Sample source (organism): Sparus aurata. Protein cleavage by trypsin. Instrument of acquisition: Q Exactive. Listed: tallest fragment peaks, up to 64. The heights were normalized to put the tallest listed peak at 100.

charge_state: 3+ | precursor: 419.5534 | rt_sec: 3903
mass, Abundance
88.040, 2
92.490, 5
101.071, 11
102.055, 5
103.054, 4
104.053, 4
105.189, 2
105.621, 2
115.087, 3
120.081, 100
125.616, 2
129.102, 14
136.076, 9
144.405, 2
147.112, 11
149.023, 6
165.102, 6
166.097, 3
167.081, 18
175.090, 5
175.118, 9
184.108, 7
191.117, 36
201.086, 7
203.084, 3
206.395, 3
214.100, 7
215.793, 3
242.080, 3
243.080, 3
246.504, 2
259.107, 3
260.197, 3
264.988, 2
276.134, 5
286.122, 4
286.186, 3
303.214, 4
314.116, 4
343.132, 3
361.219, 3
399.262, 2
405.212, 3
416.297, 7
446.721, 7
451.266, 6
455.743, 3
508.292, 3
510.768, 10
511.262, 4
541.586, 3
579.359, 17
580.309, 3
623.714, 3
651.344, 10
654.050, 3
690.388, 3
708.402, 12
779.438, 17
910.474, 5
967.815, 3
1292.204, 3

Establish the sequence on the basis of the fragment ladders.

For precursor m/z 419.5534 and charge 3+: neutral mass 1255.638 Da.

Reading from the C-terminal end, the y series starts at water plus a proton (19.018):
y1 147.112: +128.094 = K
y2 303.214: +156.102 = R
y3 416.297: +113.083 = L/I
y4 579.359: +163.062 = Y
y5 708.402: +129.043 = E
y6 779.438: +71.036 = A
y7 910.474: +131.036 = M
Gap between the last y ion and the whole peptide (MH+): 346.17 = an unassigned stretch

That gives <346.17>MAEYLRK; these steps do not settle the rest. Read L as L or I.

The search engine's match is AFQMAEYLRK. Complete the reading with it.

AFQ weighs 346.164, for the gap of 346.17.
Its calculated mass is 1255.638 Da, and the precursor gives 1255.638.

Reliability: secure, 99%
Assigned peaks: [(120.08, "imm(F)"), (191.12, "a2"), (779.44, "y6"), (579.36, "y4"), (129.10, "y1-H2O"), (708.40, "y5"), (147.11, "y1"), (101.07, "imm(Q)"), (510.77, "y8-H2O^2+"), (136.08, "imm(Y)"), (416.30, "y3"), (201.09, "internal-AE"), (102.06, "imm(E)"), (175.09, "internal-MA-CO"), (276.13, "internal-FQ"), (910.47, "y7"), (511.26, "y8-NH3^2+"), (303.21, "y2"), (104.05, "imm(M)"), (286.19, "y2-NH3"), (690.39, "y5-H2O"), (455.74, "y7^2+"), (203.08, "internal-MA")]